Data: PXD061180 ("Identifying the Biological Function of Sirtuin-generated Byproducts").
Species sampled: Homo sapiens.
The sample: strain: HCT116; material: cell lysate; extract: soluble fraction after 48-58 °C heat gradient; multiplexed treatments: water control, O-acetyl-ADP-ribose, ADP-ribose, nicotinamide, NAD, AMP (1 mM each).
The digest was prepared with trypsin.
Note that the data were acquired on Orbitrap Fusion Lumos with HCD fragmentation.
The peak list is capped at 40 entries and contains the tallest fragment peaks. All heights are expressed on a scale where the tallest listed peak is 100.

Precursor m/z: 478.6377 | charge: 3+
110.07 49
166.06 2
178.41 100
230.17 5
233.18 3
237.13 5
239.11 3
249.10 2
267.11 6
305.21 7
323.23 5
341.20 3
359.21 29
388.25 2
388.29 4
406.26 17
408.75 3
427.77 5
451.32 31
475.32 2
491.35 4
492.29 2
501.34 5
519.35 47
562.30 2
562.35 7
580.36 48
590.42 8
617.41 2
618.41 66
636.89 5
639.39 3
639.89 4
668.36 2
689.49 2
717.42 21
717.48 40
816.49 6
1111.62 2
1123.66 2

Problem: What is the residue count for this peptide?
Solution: Residue count: 7.

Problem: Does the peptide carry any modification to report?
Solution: Yes - a TMTpro tag on the N-terminus and a TMTpro tag on K7.

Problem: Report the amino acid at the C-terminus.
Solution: Lysine, i.e. K.

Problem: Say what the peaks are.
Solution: 618.41 = b3, 110.07 = imm H, 580.36 = y2, 519.35 = b2, 717.48 = b4, 451.32 = y1, 359.21 = y3(2+), 717.42 = y3, 406.26 = b1, 590.42 = a3, 305.21 = cleaved tag, 562.35 = y2-H2O, 816.49 = y4, 267.11 = int. HE, 427.77 = b5(2+), 237.13 = int. VH, 501.34 = b2-H2O, 491.35 = a2, 408.75 = y4(2+), 239.11 = int. HE-CO, 689.49 = a4, 492.29 = b6(2+), 249.10 = int. HE-H2O

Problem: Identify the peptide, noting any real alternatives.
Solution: [+304.2071]-TLVVHEK[+304.2071] [confident]

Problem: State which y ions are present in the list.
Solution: y1, y2, y3 and y4.

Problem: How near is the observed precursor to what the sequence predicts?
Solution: That is an error of +1.0 ppm, since the calculated m/z is 478.6372.

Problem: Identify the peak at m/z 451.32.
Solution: You are looking at y1 at m/z 451.32, which corresponds to the last residue (K), charge 1+.